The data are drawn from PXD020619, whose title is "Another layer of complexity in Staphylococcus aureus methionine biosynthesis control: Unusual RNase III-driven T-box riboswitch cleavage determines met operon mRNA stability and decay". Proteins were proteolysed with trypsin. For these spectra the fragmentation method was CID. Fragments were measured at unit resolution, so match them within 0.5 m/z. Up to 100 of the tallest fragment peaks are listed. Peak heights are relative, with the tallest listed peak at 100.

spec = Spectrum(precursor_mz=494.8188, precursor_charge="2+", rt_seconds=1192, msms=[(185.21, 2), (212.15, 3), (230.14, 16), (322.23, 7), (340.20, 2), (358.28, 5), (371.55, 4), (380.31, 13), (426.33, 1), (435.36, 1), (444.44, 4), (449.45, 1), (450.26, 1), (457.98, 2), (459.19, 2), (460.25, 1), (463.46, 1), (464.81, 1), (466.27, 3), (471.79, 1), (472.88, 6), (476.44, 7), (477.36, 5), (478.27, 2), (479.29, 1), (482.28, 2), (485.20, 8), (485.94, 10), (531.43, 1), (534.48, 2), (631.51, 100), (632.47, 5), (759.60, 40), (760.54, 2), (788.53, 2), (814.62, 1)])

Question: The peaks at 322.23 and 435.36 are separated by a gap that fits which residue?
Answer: The two peaks differ by 113.13; this matches leucine or isoleucine (L/I), residue mass 113.08.

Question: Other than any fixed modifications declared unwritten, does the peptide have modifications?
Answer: No modification to report.

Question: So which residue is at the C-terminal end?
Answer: The residue is arginine (R).

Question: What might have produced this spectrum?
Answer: TKKPVIFR (prob. 99%)

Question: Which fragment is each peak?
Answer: 631.51 [y5], 759.60 [y6], 230.14 [b2], 380.31 [y6 2+], 485.94 [p-H2O 2+], 322.23 [y2], 632.47 [y5 iso1], 358.28 [b3], 444.44 [y7 2+], 212.15 [b2-H2O], 760.54 [y6 iso1], 435.36 [y3], 814.62 [b7]

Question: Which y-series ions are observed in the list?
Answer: y2, y3, y5, y6 and y7.

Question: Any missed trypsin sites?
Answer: Cleavage did not occur after K2; the total is 1.